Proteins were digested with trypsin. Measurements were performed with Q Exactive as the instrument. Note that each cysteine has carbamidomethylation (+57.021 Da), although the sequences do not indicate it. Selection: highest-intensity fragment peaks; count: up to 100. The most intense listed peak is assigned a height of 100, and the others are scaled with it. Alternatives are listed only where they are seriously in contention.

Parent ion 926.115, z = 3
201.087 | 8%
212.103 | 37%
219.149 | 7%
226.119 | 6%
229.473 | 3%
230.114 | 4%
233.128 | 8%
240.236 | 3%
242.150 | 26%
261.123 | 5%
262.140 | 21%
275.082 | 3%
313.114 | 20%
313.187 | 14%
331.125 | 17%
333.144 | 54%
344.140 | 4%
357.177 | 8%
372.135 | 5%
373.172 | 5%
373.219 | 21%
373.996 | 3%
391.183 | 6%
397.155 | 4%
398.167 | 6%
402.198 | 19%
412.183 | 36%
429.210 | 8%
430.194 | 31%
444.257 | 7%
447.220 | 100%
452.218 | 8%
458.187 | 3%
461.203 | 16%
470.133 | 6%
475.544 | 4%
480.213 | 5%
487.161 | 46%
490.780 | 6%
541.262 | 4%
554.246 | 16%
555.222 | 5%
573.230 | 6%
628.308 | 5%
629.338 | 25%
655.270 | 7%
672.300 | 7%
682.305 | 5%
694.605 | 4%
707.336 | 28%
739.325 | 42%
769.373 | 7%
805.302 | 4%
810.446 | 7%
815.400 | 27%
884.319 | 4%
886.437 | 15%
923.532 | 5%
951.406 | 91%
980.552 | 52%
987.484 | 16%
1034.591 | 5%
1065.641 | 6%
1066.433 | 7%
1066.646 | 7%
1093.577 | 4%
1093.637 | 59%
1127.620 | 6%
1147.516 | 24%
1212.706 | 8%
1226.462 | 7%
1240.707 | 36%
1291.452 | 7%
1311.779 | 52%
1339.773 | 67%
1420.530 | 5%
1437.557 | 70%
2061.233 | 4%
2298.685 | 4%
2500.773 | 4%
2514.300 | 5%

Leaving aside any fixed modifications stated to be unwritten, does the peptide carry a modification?
Negative.

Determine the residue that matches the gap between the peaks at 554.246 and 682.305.
The gap is 128.059, which matches glutamine (Q), residue mass 128.059.

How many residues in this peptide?
Number of residues: 24.

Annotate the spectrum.
212.103: int(PN), 262.140: y2+, 275.082: int(NC), 313.114: int(SQD-H2O), 331.125: int(SQD), 333.144: y5-NH3++, 372.135: int(PNC), 373.172: y3-H2O+, 391.183: y3+, 398.167: int(PDGQ), 487.161: int(PNCD), 490.780: b9++, 554.246: y4+, 682.305: y5+, 739.325: y6+, 810.446: b7+, 923.532: b8+, 951.406: y8+, 980.552: b9+, 1065.641: a10+, 1066.433: y9+, 1066.646: a10+ isotope, 1093.637: b10+, 1212.706: a11+, 1226.462: y10+, 1240.707: b11+, 1311.779: a12+, 1339.773: b12+, 1420.530: y12-NH3+, 1437.557: y12+

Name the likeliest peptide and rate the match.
{"LSQDRPLLGIFVPNCDPDGQYEDK": "98%"}

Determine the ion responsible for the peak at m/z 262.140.
The peak at m/z 262.140 is y2+: the last 2 residues (DK), charge 1+.

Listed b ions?
b7, b8, b9, b10, b11 and b12.